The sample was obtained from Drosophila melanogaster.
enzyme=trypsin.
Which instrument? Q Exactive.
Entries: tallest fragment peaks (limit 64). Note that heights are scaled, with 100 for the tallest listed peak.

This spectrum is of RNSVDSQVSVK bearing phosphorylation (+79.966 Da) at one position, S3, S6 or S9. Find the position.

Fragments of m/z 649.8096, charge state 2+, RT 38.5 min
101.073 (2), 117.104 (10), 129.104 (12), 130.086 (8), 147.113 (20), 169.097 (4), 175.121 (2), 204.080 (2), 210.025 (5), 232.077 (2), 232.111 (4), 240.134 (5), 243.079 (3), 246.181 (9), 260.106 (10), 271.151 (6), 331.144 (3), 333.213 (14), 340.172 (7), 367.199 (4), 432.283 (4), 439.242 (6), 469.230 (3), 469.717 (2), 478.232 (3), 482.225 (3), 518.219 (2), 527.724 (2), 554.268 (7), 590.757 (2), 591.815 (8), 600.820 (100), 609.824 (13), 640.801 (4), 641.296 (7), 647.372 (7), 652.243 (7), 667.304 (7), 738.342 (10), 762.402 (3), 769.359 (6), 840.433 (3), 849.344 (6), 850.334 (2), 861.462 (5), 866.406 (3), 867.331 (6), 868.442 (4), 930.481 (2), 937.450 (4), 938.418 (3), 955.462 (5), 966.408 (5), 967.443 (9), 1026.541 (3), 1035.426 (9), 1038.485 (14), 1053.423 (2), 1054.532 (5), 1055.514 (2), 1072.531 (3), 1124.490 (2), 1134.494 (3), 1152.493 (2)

The modification is assigned to S3: RNS[+79.9663]VDSQVSVK. Judged by y6 at 647.372, b5 at 652.243 and y8 at 861.462, the fit is to S3 and not to S6. Ion evidence (y3 at 333.213, y6 at 647.372 and b5 at 652.243) fits S3, not S9.

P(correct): 0.99
Interpreted peaks: p-H3PO4 2+ = 600.820, y1 = 147.113, y3 = 333.213, b9-H2O = 1035.426, y2 = 246.181, y1-NH3 = 130.086, b5 = 652.243, y6 = 647.372, b3-H3PO4 = 340.172, b5-H3PO4 = 554.268, p-NH3 2+ = 641.296, b7 = 867.331, b2 = 271.151, b4-H3PO4 = 439.242, b7-H3PO4 = 769.359, b8 = 966.408, b10-H3PO4 = 1054.532, b9-H3PO4 = 955.462, y8 = 861.462, b8-H3PO4 = 868.442, p-H2O 2+ = 640.801, y4 = 432.283, y7 = 762.402, b9-H3PO4 2+ = 478.232, b10-H2O = 1134.494, b9-H2O 2+ = 518.219, y9-H3PO4 = 930.481, b10 = 1152.493, b9 = 1053.423, y10-H2O = 1124.490